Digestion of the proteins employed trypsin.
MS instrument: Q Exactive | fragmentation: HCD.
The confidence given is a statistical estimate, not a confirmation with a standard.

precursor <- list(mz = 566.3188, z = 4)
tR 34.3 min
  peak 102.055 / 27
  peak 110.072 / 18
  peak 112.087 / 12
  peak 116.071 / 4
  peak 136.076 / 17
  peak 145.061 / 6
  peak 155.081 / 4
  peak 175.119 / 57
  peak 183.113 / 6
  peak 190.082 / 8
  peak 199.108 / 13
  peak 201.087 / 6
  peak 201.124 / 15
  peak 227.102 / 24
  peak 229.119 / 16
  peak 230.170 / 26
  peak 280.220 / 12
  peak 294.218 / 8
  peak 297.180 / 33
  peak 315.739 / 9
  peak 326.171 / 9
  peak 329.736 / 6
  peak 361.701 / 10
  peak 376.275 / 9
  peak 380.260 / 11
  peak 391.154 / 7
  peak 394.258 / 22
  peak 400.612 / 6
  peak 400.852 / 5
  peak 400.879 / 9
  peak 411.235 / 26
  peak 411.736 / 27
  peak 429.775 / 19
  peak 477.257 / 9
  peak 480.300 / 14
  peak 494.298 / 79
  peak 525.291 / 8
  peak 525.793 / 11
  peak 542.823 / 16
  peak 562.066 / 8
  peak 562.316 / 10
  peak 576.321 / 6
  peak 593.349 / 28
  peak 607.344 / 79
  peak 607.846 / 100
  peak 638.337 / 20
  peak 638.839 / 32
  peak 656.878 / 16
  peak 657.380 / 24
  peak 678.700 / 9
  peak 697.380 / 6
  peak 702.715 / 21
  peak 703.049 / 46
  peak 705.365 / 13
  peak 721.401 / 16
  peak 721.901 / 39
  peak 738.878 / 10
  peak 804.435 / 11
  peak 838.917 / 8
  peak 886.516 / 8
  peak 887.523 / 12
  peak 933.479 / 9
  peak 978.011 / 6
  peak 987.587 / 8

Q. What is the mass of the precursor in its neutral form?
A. Neutral mass: 2261.246 Da; formula: (m/z − 1.00728) × 4.

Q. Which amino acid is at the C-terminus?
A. R (arginine).

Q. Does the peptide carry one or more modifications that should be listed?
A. Yes, as follows: a TMT 6/10/11-plex tag on the N-terminus and a TMT 6/10/11-plex tag on K1.

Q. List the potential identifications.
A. [TMT6plex]-K[TMT6plex]AEAEPEVEVEVYRR
Certainty: 99%
Other contenders: none

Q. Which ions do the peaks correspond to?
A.
y1: 175.119
y4: 593.349
y4^2: 297.180
y5^2: 361.701
y6^2: 411.235
y8^2: 525.291
y10^2: 638.337
b1^2: 294.218
b2^2: 329.736
b3^2: 394.258
b4^2: 429.775
b5: 987.587
b5^2: 494.298
b6^2: 542.823
b7^2: 607.344
b8^2: 656.878
b9^2: 721.401
y3-NH3: 477.257
y4-NH3: 576.321
y5-NH3: 705.365
y6-NH3: 804.435
y7-NH3: 933.479
parent-NH3^4: 562.066
internal EP-CO: 199.108
internal AE: 201.087
internal EV-CO: 201.124
internal EP: 227.102
internal EV: 229.119
internal PEV: 326.171
Imm-E: 102.055
Imm-R-NH3: 112.087
Imm-Y: 136.076
cleaved tag: 230.170
parent-NH3^4 iso1: 562.316
b7^2 iso1: 607.846
b8^2 iso1: 657.380